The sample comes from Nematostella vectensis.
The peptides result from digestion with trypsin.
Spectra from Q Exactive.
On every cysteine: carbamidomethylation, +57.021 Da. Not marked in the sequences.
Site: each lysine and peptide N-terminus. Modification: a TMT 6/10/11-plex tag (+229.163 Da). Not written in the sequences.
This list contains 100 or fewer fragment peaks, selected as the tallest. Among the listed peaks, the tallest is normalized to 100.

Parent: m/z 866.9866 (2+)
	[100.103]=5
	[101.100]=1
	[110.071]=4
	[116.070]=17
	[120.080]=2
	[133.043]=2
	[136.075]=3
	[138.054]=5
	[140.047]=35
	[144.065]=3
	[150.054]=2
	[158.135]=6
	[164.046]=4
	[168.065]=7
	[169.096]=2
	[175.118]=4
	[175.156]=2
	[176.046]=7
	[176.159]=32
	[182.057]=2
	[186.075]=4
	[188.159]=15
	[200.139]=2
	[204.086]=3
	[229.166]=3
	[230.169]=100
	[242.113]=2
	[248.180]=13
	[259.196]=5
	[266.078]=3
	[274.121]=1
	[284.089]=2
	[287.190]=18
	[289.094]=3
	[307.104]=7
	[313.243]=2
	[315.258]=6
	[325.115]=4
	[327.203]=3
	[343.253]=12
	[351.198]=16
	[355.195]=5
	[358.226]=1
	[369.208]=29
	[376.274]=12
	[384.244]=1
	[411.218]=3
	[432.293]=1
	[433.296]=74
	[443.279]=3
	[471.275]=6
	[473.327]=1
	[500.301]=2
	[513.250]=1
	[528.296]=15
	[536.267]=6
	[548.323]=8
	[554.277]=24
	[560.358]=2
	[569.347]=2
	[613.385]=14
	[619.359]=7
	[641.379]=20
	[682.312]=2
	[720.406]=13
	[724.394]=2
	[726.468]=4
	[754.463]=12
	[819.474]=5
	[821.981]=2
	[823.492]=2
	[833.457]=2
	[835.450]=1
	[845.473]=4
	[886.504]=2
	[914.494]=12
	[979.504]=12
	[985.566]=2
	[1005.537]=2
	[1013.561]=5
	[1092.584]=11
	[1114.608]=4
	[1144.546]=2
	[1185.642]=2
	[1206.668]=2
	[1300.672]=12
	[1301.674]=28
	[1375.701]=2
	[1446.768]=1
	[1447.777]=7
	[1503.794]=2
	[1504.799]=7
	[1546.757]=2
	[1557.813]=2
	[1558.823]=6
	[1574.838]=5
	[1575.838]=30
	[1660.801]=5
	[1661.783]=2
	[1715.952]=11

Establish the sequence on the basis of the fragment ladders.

The precursor is at m/z 866.9866, its charge is 2+, and its neutral mass is 1731.959 Da.

In the y series, reading runs from the C-terminus and begins at water plus a proton (19.018):
y1 376.274: +357.256 = K(+229.16)
y2 433.296: +57.022 = G
y3 548.323: +115.027 = D
y4 619.359: +71.036 = A
y5 720.406: +101.047 = T
y6 819.474: +99.068 = V
y7 979.504: +160.030 = C(+57.02)
y8 1092.584: +113.080 = L/I
y? 1446.768: +354.184 = residues not identified by this step
From: last y ion; to: whole peptide (MH+); difference: 286.20 = G with the terminal +229.16

The b series goes from the N-terminus, and its starting value is a proton (1.007):
b1 287.190: +286.183 = G with the terminal +229.16
b2 384.244: +97.054 = P
b3 471.275: +87.031 = S
b4 528.296: +57.021 = G
b5 641.379: +113.083 = L/I
b6 754.463: +113.084 = L/I
b7 914.494: +160.031 = C(+57.02)
b8 1013.561: +99.067 = V
b9 1114.608: +101.047 = T
b10 1185.642: +71.034 = A
b11 1300.672: +115.030 = D
From the last b ion up to MH+ less water: 414.28 = tentatively G + K(+229.16), order unknown

The peptide in the match is GPSGIICVTADGK, at 1731.960 Da by calculation. The ladders do not distinguish L from I.

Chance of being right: 99%
Fragment matches: 376.27 (y1 +K), 433.30 (y2 +G), 548.32 (y3 +D), 619.36 (y4 +A), 720.41 (y5 +T), 819.47 (y6 +V), 979.50 (y7 +C), 1092.58 (y8 +I), 1446.77 (y12), 287.19 (b1 +G), 384.24 (b2 +P), 471.28 (b3 +S), 528.30 (b4 +G), 641.38 (b5 +I), 754.46 (b6 +I), 914.49 (b7 +C), 1013.56 (b8 +V), 1114.61 (b9 +T), 1185.64 (b10 +A), 1300.67 (b11 +D), 259.20 (a1), 443.28 (a3), 500.30 (a4), 613.39 (a5), 726.47 (a6), 886.50 (a7), 985.57 (a8), 242.11 (PSG internal), 355.20 (PSGI internal), 133.04 (immonium C(cam)), 230.17 (tag ion)